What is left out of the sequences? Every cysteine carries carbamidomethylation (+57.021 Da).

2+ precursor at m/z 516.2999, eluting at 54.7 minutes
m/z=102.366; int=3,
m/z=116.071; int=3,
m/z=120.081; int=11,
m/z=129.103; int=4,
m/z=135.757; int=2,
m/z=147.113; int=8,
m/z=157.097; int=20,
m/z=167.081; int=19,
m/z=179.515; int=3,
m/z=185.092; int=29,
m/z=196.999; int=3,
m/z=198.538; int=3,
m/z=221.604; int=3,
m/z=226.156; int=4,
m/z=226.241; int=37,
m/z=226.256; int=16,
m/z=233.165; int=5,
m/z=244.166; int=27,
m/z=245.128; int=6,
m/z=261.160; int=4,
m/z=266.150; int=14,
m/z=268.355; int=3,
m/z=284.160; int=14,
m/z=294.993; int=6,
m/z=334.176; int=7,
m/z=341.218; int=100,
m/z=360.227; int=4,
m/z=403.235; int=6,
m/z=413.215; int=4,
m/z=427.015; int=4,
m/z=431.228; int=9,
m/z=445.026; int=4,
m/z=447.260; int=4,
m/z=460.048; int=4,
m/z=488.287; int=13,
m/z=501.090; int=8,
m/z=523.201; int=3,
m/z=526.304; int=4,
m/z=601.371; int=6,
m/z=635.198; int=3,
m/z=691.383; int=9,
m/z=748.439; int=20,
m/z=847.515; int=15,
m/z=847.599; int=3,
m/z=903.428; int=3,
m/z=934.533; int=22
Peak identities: immonium F at 120.08, y1-H2O at 129.10, y1 at 147.11, a2 at 157.10, b2-H2O at 167.08, b2 at 185.09, y2-H2O at 226.16, internal FI-CO at 233.17, y2 at 244.17, internal FP at 245.13, internal FI at 261.16, b3-H2O at 266.15, b3 at 284.16, internal SVF at 334.18, y3 at 341.22, internal VFI at 360.23, a4 at 403.24, b4-H2O at 413.22, b4 at 431.23, internal SVFI at 447.26, y4 at 488.29, b5-H2O at 526.30, y5 at 601.37, b6 at 691.38, y6 at 748.44, y7 at 847.52, y8 at 934.53
Match: PSVFIFPPK
Posterior probability: 0.50
Not ruled out: PSVFLFPPK - 0.50
Leucine and isoleucine cannot be told apart here.

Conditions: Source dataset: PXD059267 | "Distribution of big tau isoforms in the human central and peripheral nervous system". Sample: Homo sapiens. Experimental condition: material: spinal cord. Protein cleavage by trypsin. Peptides were fragmented with HCD and the spectra were recorded on Orbitrap Exploris 480.